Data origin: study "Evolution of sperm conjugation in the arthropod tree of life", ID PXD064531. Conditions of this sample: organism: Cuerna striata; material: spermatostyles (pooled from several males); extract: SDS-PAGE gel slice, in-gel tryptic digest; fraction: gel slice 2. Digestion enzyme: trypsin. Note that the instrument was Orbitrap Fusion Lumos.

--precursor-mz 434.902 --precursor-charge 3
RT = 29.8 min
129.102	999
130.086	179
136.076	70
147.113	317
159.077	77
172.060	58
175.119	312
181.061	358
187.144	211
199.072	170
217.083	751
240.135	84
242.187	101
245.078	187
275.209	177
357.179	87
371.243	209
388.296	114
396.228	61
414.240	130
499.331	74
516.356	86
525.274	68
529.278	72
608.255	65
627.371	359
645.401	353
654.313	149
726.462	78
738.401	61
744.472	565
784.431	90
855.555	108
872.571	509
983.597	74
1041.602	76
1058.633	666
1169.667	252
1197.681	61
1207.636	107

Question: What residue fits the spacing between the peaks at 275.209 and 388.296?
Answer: Gap: 113.087 | Match: leucine or isoleucine (L/I) | Residue mass: 113.084

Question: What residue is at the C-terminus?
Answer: That is lysine (K).

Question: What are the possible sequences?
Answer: DEGEKVEQLKK
Match probability: 99%

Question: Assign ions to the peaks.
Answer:
129.102	y1-H2O
130.086	y1-NH3
147.113	y1
217.083	a2
242.187	int LK
245.078	b2
275.209	y2
357.179	int VEQ
388.296	y3
414.240	int GEKV
499.331	y4-NH3
516.356	y4
645.401	y5
726.462	y6-H2O
744.472	y6
855.555	y7-NH3
872.571	y7
983.597	y8-H2O
1041.602	y9-NH3
1058.633	y9
1169.667	y10-H2O

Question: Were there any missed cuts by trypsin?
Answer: Yes; the enzyme missed 2, after K5 and K10.

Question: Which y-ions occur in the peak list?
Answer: y1, y2, y3, y4, y5, y6, y7 and y9.

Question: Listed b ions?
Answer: b2.